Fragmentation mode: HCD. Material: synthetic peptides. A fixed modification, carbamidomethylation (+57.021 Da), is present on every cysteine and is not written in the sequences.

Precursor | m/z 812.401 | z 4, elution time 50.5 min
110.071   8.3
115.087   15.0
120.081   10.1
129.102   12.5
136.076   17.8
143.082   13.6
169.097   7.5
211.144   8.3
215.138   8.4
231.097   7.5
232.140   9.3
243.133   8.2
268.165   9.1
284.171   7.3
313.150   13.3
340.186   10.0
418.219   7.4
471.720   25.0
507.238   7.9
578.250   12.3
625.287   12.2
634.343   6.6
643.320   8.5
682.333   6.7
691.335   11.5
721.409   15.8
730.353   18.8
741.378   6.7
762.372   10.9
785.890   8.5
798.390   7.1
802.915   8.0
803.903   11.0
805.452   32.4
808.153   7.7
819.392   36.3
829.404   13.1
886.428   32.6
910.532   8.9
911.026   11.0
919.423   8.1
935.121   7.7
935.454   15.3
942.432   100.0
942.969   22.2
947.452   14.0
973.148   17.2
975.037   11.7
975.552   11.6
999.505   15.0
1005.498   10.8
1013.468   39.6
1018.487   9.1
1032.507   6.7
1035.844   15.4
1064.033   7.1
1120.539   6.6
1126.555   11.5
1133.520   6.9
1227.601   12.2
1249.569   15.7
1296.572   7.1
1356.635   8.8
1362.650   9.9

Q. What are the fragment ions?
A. y2 +HK 284.171 | y5 +PFD 643.320 | y6 +S 730.353 | y8 +PD 942.432 | y8^2 471.720 | y9 +A 1013.468 | y9^2 507.238 | y10 +L 1126.555 | y11 +T 1227.601 | y12 +E 1356.635 | y14^2 +TI 785.890 | y15^2 +S 829.404 | y16^2 +N 886.428 | y17^2 +I 942.969 | y18^2 +I 999.505 | y19^2 +E 1064.033 | y25^3 935.121 | b2 +AA 143.082 | b11 1120.539 | b12 +E 1249.569 | b12^2 625.287 | b13 +I 1362.650 | y1-18 129.102 | b4-18 313.150 | a2 115.087 | p-17^4 808.153 | int AP 169.097 | int TL 215.138 | int ET 231.097 | int EI 243.133 | Imm-H 110.071 | Imm-F 120.081 | y25^3 isotope 935.454

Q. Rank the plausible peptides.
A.
1. AASTLSDTKNMEIINSTIETLAPDSPFDHK [0.99]

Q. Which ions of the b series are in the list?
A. b2, b11, b12 and b13.

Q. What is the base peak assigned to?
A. Peak m/z 942.432 -> y8: the last 8 residues (PDSPFDHK), charge 1+.

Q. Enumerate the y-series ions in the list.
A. y2, y5, y6, y8, y9, y10, y11, y12, y14, y15, y16, y17, y18, y19 and y25.

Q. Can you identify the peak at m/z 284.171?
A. The ion at m/z 284.171 is y2, corresponding to the last 2 residues (HK), charge 1+.